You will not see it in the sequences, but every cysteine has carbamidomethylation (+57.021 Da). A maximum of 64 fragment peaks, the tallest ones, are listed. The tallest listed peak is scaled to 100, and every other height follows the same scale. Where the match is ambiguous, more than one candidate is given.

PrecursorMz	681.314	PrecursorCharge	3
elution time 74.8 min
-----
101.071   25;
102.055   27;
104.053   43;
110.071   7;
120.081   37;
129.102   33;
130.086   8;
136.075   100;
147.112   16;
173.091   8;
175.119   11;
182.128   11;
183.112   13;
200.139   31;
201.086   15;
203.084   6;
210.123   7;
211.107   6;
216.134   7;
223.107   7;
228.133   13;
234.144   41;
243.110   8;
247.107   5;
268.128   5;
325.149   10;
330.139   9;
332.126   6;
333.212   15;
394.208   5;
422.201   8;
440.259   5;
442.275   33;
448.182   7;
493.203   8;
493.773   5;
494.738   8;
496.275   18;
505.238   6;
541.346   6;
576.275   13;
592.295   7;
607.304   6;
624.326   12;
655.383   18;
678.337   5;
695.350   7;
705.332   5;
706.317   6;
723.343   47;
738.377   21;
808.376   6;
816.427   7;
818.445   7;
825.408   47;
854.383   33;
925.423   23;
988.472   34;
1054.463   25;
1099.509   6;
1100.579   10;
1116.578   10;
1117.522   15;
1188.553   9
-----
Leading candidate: KFNDAFMAEYSNQYVSK 99%
Mods: none | Formula: C92H132N22O29S | Share of listed intensity explained: 74% | Bonds covered: 12 of 16 | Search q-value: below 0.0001 | Protein match: Aminotransferase class I/classII large domain-containing protein (AXG93_4689s1670, A0A176WKI5) | Precursor neutral mass: 2040.920 Da | Order taken from the database: K1-D4, N12-Q13
What each peak is:
mz,ion
147.112,y(1)
234.144,y(2)
333.212,y(3)
496.275,y(4)
738.377,y(6)
825.408,y(7)
988.472,y(8)
494.738,y(8)^2
1117.522,y(9)
1188.553,y(10)
505.238,b(4)
576.275,b(5)
723.343,b(6)
854.383,b(7)
925.423,b(8)
1054.463,b(9)
129.102,y(1)-H2O
130.086,y(1)-NH3
216.134,y(2)-H2O
607.304,y(5)-NH3
808.376,y(7)-NH3
1099.509,y(9)-H2O
705.332,b(6)-H2O
706.317,b(6)-NH3
695.350,a(6)
173.091,internal-AE-CO
201.086,internal-AE
203.084,internal-MA
243.110,internal-NQ
330.139,internal-SNQ
332.126,internal-MAE
448.182,internal-FNDA
493.203,internal-YSNQ
101.071,Q immonium
102.055,E immonium
104.053,M immonium
120.081,F immonium
136.075,Y immonium

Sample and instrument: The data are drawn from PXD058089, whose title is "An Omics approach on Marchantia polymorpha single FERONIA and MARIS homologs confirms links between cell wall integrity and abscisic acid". The origin of the sample is Marchantia polymorpha. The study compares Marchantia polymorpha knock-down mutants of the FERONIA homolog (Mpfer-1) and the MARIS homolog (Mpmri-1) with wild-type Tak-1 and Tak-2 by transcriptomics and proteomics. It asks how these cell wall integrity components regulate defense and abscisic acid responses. Protease: trypsin. These are HCD spectra acquired on Q Exactive Plus.